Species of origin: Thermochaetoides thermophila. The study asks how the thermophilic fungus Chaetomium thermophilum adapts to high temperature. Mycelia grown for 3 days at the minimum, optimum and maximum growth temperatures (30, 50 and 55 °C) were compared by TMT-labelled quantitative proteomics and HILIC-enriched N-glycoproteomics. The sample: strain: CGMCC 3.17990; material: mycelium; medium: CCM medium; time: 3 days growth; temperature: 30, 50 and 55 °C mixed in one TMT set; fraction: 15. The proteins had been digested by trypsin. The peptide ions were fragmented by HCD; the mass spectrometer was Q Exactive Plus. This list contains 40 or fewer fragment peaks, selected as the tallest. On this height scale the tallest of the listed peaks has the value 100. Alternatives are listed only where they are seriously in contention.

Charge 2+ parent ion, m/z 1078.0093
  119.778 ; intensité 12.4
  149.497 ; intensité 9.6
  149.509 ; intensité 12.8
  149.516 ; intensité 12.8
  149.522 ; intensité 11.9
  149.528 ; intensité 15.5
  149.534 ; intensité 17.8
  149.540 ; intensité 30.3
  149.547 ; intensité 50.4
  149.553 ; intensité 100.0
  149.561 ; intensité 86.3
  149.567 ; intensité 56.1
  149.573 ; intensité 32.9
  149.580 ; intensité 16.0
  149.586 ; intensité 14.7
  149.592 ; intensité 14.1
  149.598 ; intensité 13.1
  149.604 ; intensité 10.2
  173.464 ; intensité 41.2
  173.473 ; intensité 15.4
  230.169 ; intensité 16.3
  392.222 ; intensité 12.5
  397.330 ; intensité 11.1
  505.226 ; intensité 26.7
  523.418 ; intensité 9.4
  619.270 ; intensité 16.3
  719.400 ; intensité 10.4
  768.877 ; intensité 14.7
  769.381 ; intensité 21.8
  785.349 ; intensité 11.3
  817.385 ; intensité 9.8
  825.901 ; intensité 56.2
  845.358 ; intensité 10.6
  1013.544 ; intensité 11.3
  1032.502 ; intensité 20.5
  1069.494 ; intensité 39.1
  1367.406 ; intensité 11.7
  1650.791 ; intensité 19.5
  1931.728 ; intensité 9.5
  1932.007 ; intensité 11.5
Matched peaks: 768.88 y10(2+), 1650.79 y11, 825.90 y11(2+), 505.23 b2, 619.27 b3, 845.36 b5, 817.39 y11-NH3(2+), 1069.49 precursor-NH3(2+), 230.17 tag ion, 769.38 y10(2+) isotope
Top hit: (tmt)-C(cam)DNPEC(cam)PRPTC(cam)YK(tmt)
Est. probability: 90%
Competing matches: -
Modified residues: a TMT 6/10/11-plex tag on the N-terminus, carbamidomethylation on C1, carbamidomethylation on C6, carbamidomethylation on C11 and a TMT 6/10/11-plex tag on K13 | Formula: C84[13C]8H145N23[15N]2O28S3 | Calculated monoisotopic mass: 2154.0062 Da | Explained intensity: 25% | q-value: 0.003 | From protein: Eukaryotic translation initiation factor 2 subunit gamma (CTHT_0054370, G0SBQ1) | Species: Chaetomium thermophilum | Measured neutral mass: 2154.004 Da